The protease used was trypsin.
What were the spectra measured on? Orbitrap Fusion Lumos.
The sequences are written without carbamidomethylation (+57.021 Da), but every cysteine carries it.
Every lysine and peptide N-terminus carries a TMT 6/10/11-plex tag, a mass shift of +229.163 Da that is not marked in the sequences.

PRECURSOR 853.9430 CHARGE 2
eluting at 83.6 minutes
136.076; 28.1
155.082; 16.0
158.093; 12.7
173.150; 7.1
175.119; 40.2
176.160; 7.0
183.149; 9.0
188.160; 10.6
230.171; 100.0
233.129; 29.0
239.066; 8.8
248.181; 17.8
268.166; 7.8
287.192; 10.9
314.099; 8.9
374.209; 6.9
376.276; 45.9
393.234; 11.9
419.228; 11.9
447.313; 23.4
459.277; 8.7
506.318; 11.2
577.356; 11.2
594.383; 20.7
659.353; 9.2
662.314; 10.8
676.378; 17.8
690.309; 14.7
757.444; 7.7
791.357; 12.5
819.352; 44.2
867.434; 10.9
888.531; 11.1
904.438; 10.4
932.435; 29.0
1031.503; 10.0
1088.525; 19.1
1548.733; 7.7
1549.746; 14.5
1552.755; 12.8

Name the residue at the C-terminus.
Arginine (R).

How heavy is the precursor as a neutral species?
Result 1705.871 Da; calc: (m/z − 1.00728) × 2.

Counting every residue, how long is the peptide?
The peptide has 13 residues.

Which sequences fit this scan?
1. GCNEELVGPLYAR - confident

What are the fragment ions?
immonium Y	136.076
y1-NH3	158.093
y1	175.119
intact tag	230.171
GPL internal	268.166
b1	287.192
PLY internal	374.209
a2	419.228
y6-NH3	659.353
a4	662.314
y6	676.378
b4	690.309
a5	791.357
b5	819.352
y8	888.531
a6	904.438
b6	932.435
b7	1031.503
b8	1088.525

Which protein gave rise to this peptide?
Contactin-associated protein 1 (Cntnap1, O54991), residues 25 to 37.

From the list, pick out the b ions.
b1, b4, b5, b6, b7 and b8.

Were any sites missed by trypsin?
No.

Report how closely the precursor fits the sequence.
The calculated m/z is 853.9403, so the error is +3.2 ppm.